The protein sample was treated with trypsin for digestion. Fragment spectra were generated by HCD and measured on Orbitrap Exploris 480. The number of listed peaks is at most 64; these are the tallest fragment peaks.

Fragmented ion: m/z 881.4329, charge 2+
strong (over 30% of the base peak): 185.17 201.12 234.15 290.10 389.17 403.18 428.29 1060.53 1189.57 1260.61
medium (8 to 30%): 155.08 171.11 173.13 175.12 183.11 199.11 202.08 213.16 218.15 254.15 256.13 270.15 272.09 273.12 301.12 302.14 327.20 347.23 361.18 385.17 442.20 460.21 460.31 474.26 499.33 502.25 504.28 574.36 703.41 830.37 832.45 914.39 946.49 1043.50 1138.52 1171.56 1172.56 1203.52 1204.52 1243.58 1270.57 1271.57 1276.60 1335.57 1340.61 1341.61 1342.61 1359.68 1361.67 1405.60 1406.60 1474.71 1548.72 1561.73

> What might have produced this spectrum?
ISSDVAENNEENLLSK (high)

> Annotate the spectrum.
234.15 y2 +SK, 347.23 y3 +L, 460.31 y4 +L, 574.36 y5 +N, 703.41 y6 +E, 832.45 y7 +E, 946.49 y8 +N, 1060.53 y9 +N, 1189.57 y10 +E, 1260.61 y11 +A, 1359.68 y12 +V, 1474.71 y13 +D, 1561.73 y14 +S, 201.12 b2 +IS, 403.18 b4 +SD, 502.25 b5 +V, 1043.50 y9-NH3, 1171.56 y10-H2O, 1172.56 y10-NH3, 1243.58 y11-NH3, 183.11 b2-H2O, 270.15 b3-H2O, 385.17 b4-H2O, 173.13 a2, 474.26 a5, 171.11 internal VA, 272.09 internal SSD-H2O, 290.10 internal SSD, 302.14 internal SDV, 389.17 internal SSDV

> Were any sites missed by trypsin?
No missed sites.

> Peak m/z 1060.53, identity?
That peak, m/z 1060.53, is y9: the last 9 residues (NNEENLLSK), charge 1+.

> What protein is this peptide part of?
DUF4774 domain-containing protein (100327241, A0A8R2G8M1), residues 576 to 591.

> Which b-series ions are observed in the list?
b2, b4 and b5.